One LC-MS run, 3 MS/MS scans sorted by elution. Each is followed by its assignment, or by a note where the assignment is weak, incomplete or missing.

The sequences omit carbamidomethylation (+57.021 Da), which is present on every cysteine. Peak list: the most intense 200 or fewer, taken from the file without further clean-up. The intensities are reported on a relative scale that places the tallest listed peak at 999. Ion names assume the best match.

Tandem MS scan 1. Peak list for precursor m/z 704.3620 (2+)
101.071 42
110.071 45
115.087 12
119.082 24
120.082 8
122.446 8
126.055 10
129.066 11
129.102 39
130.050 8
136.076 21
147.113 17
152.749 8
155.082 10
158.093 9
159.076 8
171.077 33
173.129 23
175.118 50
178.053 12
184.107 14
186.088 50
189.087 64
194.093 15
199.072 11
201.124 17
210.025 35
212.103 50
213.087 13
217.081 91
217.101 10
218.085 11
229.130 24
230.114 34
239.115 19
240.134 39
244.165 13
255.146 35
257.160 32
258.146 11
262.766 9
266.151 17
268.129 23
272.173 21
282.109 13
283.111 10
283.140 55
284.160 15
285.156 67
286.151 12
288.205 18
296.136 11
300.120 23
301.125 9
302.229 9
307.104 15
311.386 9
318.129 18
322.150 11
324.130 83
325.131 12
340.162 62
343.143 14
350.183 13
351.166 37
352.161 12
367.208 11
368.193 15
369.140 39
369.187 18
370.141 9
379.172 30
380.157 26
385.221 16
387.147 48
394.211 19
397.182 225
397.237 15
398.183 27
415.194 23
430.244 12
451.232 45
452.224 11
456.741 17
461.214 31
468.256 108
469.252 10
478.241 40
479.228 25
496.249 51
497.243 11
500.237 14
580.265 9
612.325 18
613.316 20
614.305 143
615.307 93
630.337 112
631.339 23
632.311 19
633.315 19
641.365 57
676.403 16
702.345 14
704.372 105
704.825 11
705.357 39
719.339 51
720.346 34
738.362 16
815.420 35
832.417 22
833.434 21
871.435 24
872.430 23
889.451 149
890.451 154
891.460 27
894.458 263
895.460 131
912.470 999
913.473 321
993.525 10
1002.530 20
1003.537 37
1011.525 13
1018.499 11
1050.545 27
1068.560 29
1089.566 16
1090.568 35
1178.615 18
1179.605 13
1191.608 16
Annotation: no assignments
Interpretation: none found

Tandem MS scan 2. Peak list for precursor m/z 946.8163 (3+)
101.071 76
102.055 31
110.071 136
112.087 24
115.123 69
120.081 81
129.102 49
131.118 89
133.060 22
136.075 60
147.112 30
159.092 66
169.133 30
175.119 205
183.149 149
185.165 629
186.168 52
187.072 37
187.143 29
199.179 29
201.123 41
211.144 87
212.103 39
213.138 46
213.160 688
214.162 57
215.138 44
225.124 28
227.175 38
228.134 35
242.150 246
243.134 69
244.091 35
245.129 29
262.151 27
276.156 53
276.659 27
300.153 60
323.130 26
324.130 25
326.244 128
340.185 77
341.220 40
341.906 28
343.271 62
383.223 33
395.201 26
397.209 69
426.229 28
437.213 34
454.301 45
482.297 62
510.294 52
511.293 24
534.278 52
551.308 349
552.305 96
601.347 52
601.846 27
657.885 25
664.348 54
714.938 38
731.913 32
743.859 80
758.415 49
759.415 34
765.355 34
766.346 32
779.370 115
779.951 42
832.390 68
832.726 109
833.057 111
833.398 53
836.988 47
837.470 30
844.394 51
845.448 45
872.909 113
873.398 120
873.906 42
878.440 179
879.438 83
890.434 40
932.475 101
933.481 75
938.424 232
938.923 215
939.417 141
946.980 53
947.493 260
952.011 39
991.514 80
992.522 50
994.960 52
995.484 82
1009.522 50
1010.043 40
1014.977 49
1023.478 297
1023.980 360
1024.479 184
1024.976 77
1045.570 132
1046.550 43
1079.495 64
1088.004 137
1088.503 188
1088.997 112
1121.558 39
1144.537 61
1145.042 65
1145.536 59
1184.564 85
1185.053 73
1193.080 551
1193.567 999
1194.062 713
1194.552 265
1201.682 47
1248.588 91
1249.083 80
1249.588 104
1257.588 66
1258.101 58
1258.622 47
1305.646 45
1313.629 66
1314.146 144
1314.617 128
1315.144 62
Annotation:
175.119,y1
551.308,y4
276.156,y4++
844.394,y14++
872.909,y15++
938.424,y16++
994.960,y17++
1023.478,y18++
1088.004,y19++
1144.537,y20++
1193.080,y21++
1313.629,y23++
213.160,b2
326.244,b3
454.301,b4
534.278,y4-NH3
1305.646,y11-NH3
1014.977,y18-NH3++
1079.495,y19-NH3++
1184.564,y21-NH3++
1248.588,y22-NH3++
185.165,a2
183.149,int PL-CO
187.072,int EG
199.179,int IL-CO
211.144,int PL
215.138,int LE-CO
225.124,int LE-H2O
227.175,int IL
228.134,int IN
242.150,int LQ
243.134,int LE
245.129,int IM
300.153,int LEG
340.185,int PLE
397.209,int PLEG
510.294,int PLEGI
101.071,imm(Q)
102.055,imm(E)
112.087,imm(R-NH3)
136.075,imm(Y)
186.168,a2 M+1
214.162,b2 M+1
276.659,y4++ M+1
938.923,y16++ M+1
939.417,y16++ M+2
1023.980,y18++ M+1
1024.479,y18++ M+2
1024.976,y18++ M+3
1088.503,y19++ M+1
1088.997,y19++ M+2
1145.042,y20++ M+1
1145.536,y20++ M+2
1249.083,y22-NH3++ M+1
1249.588,y22-NH3++ M+2
Interpretation: VILQPLEGIMGSDYINANYVD(-h2o)GYRR (confidence 55%); else VILQPLEGIMGSD(-h2o)YINANYVDGYRR (confidence 20%); else VILQPLEGIMGS(-h2o)DYINANYVDGYRR (confidence 10%)
The peaks do not settle the modification site.

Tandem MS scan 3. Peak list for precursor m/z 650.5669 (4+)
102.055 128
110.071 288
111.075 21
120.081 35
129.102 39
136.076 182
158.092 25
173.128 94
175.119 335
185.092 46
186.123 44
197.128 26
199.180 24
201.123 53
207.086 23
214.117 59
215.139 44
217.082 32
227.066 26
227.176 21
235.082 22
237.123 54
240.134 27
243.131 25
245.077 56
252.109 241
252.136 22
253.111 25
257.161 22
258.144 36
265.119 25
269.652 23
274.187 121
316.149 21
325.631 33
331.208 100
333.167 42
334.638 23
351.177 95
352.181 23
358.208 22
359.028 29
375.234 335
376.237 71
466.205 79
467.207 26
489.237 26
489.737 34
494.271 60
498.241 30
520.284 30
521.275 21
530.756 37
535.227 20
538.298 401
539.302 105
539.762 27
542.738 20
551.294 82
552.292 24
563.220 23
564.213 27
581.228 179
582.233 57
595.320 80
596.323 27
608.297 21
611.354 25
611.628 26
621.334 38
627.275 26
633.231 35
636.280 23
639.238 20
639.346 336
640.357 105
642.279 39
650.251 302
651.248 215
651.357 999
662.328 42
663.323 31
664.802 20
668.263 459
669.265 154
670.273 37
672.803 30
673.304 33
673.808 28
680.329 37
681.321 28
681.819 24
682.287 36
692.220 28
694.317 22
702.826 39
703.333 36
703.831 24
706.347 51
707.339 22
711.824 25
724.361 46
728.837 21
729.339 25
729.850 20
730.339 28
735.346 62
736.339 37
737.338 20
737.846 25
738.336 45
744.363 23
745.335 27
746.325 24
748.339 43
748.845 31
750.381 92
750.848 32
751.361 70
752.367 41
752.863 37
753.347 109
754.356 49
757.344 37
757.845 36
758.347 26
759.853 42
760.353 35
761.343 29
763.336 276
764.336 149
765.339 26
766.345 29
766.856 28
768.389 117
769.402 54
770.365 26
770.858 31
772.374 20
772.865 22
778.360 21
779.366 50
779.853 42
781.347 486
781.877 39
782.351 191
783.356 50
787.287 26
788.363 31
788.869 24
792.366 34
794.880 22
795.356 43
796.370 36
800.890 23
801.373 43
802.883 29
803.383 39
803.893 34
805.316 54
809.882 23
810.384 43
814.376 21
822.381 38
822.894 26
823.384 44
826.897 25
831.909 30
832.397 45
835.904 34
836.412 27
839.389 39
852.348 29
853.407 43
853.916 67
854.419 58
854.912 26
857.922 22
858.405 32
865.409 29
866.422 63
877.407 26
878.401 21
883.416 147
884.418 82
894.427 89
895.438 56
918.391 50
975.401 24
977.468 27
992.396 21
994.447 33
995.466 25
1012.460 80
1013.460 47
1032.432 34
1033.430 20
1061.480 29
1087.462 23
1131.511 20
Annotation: no assignments
Interpretation: no peptide assigned

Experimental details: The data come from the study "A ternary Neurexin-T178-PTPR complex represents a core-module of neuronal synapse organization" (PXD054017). Organisms in this study: Mus musculus and Rattus norvegicus. Digestion was done with trypsin.